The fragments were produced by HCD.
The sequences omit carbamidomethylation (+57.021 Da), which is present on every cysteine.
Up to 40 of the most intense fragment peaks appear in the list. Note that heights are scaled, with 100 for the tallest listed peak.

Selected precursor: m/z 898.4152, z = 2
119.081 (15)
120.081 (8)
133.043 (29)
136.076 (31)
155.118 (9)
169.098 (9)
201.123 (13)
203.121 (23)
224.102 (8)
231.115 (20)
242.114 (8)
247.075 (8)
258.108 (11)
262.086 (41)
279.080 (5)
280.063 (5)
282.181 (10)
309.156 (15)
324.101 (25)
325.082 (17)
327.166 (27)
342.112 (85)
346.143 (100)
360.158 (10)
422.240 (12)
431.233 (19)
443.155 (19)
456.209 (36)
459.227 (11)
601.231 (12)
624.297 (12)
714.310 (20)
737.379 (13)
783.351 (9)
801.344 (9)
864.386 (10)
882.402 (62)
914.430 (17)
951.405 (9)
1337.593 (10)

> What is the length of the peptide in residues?
It contains 16 residues.

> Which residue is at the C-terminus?
That is tyrosine (Y).

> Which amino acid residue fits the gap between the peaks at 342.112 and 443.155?
For a gap of 101.043, the match is threonine (T), with residue mass 101.048.

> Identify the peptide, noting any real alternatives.
  VMDLPTQEPALGTTCY (confidence 0.99)

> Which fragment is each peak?
ion	m/z
y2	342.112
y3	443.155
y5	601.231
y6	714.310
y8	882.402
y12	1337.593
b2	231.115
b3	346.143
b4	459.227
b8	914.430
y2-H2O	324.101
y8-H2O	864.386
a2	203.121
a4	431.233
int PA	169.098
int MD	247.075
int QE	258.108
int TC	262.086
int PAL	282.181
int PTQ-H2O	309.156
int PTQ	327.166
int MDL	360.158
int PTQE	456.209
int PTQEPA	624.297
immonium C(cam)	133.043
immonium Y	136.076

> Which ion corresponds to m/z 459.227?
The peak at m/z 459.227 comes from b4, that is, the first 4 residues (VMDL), charge 1+.